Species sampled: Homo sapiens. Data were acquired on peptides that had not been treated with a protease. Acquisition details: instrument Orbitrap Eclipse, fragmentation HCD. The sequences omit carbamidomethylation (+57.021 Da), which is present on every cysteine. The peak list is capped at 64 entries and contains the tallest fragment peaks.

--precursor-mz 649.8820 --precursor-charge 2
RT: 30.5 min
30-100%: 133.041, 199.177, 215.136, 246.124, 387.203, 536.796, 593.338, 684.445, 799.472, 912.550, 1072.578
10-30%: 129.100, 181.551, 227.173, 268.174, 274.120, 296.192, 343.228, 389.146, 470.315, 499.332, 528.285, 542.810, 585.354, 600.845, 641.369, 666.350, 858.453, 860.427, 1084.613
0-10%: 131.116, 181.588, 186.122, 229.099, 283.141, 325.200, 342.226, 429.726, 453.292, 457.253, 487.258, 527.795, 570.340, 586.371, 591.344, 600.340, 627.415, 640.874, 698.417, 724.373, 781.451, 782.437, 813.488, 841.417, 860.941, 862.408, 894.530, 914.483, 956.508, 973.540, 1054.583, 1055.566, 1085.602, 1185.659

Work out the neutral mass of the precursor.
Evaluating 2 × (m/z − 1.00728) gives 1297.749 Da.

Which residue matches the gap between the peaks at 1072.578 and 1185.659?
Gap of 113.081 observed, consistent with residue mass 113.084 for leucine or isoleucine (L/I).

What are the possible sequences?
LLCLDGKRKPV, 99%

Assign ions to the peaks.
C(cam) immonium (133.041), internal GK (186.122), a2 (199.177), y2 (215.136), b2 (227.173), internal LC-CO (246.124), internal LC (274.120), y3 (343.228), b3 (387.203), internal CLD (389.146), internal GKRK (470.315), y4 (499.332), y9-H2O 2+ (527.795), y9-NH3 2+ (528.285), y9 2+ (536.796), b9 2+ (542.810), b10 2+ (591.344), y10 2+ (593.338), y5 (627.415), precursor-H2O 2+ (640.874), precursor-NH3 2+ (641.369), y6 (684.445), y7-H2O (781.451), y7-NH3 (782.437), y7 (799.472), y8-H2O (894.530), y8 (912.550), b8 (956.508), y9-H2O (1054.583), y9-NH3 (1055.566), y9 (1072.578), b9 (1084.613), y10 (1185.659)

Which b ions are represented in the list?
b2, b3, b8, b9 and b10.